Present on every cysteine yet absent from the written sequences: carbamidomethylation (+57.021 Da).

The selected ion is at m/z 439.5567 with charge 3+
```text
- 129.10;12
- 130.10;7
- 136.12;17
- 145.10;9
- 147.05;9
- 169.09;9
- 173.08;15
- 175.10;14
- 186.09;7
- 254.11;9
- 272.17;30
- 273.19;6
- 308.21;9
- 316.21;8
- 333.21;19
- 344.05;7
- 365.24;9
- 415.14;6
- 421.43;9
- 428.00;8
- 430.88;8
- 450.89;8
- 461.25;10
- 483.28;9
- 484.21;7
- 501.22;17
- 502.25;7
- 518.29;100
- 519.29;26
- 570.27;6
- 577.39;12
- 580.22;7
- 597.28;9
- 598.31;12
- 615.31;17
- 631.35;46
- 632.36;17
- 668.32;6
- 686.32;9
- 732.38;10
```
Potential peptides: {"ATVDNNALGQGTR": "confident"}
Theoretical neutral mass: 1315.6480 Da | Explained intensity: 67% | Bond coverage: 9 of 12 | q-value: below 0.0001 | Observed mass: 1315.648 Da | Residues the ladder does not order: A1-T2, D4-N5, G11-T12
Matched peaks:
  175.10 y1
  333.21 y3
  461.25 y4
  518.29 y5
  631.35 y6
  173.08 b2
  272.17 b3
  501.22 b5
  615.31 b6
  308.21 b6^2+
  686.32 b7
  254.11 b3-H2O
  483.28 b5-H2O
  597.28 b6-H2O
  668.32 b7-H2O
  145.10 a2
  502.25 b5 isotope
  519.29 y5 isotope
  632.36 y6 isotope

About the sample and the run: Digestion protease: trypsin. The instrument was Orbitrap Fusion, and the fragmentation method was HCD. Low-resolution MS/MS; allow 0.5 m/z on fragment masses.